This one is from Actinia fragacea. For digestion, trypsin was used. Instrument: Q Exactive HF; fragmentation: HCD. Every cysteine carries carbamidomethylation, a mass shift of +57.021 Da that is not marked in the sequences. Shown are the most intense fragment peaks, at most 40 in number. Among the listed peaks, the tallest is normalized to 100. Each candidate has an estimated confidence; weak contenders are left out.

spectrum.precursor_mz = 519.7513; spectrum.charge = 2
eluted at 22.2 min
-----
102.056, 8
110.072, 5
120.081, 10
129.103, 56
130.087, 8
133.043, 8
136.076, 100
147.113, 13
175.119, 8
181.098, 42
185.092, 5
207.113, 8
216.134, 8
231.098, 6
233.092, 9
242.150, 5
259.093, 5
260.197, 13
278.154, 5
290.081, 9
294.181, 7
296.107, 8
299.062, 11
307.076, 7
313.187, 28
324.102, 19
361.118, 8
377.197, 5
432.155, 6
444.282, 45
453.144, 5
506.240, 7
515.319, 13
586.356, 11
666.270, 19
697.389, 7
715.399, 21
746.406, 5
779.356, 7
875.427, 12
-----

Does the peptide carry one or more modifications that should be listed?
Negative.

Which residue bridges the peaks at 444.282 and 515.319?
Here the gap is 71.037, a match for alanine (A) with its residue mass of 71.037.

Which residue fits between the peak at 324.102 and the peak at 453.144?
The spacing of 129.042 matches glutamate (E), whose residue mass is 129.043.

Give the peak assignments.
260.20: y2 +KL
444.28: y4 +PS
515.32: y5 +A
586.36: y6 +A
715.40: y7 +E
875.43: y8 +C
324.10: b2 +YC
453.14: b3 +E
697.39: y7-H2O
296.11: a2
185.09: internal PS
216.13: internal SK
290.08: internal CE
313.19: internal PSK
361.12: internal CEA
432.16: internal CEAA
102.06: immonium E
133.04: immonium C(cam)
136.08: immonium Y

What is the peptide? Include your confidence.
YCEAAPSKL
Posterior probability: 99%
Could also be: none

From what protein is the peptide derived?
GFP-like non-fluorescent chromoprotein FP595 (LOC116302120, A0A6P8ILA5, Actinia tenebrosa), residues 221 to 229; the same sequence is also encoded elsewhere (other genes: 5).